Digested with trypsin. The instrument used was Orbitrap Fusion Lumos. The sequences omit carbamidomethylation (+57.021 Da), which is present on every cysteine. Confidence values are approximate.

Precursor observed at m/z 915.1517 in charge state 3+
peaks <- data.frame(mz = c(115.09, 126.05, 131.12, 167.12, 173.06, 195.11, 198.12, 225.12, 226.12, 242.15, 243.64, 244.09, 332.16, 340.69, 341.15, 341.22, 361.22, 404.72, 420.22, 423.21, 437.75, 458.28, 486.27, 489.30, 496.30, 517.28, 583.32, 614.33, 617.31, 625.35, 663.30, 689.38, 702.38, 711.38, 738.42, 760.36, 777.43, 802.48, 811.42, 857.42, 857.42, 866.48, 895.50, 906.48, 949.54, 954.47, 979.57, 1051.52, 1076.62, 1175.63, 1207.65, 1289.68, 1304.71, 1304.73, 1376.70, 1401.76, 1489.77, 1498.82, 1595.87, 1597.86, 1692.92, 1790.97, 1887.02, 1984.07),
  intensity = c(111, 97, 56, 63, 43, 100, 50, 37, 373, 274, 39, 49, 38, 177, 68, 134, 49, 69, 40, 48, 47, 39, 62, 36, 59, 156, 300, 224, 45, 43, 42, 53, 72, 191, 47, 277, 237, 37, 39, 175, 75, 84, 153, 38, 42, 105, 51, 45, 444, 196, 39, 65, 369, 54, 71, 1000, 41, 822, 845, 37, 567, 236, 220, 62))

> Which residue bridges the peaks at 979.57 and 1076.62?
For a gap of 97.05, the match is proline (P), with residue mass 97.05.

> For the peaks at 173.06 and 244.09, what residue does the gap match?
Difference 71.03, in line with alanine (A) (residue mass 71.04).

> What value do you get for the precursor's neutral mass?
2742.433 Da = 3 × (m/z − 1.00728).

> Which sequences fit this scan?
DGAPQPPPPPPPPPPPMPLQLEAHLR [firm, 99%]

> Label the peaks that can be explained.
internal-PP-CO at 167.12, b_2 at 173.06, internal-PP at 195.11, internal-PQ-CO at 198.12, internal-PQ at 226.12, internal-LQ at 242.15, b_3 at 244.09, internal-PQPP at 420.22, internal-PPPM at 423.21, internal-PPPPP at 486.27, y_4 at 496.30, internal-PQPPP at 517.28, internal-PPPPPP at 583.32, internal-PQPPPP at 614.33, internal-PPPPPM at 617.31, y_5 at 625.35, b_7 at 663.30, y_6 at 738.42, b_8 at 760.36, b_9 at 857.42, y_7 at 866.48, y_16^2+ at 895.50, b_10 at 954.47, y_8 at 979.57, b_11 at 1051.52, y_9 at 1076.62, y_10 at 1207.65, y_11 at 1304.71, y_12 at 1401.76, y_13 at 1498.82, y_14 at 1595.87, y_15 at 1692.92, y_17 at 1887.02, y_18 at 1984.07

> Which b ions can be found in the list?
b2, b3, b7, b8, b9, b10 and b11.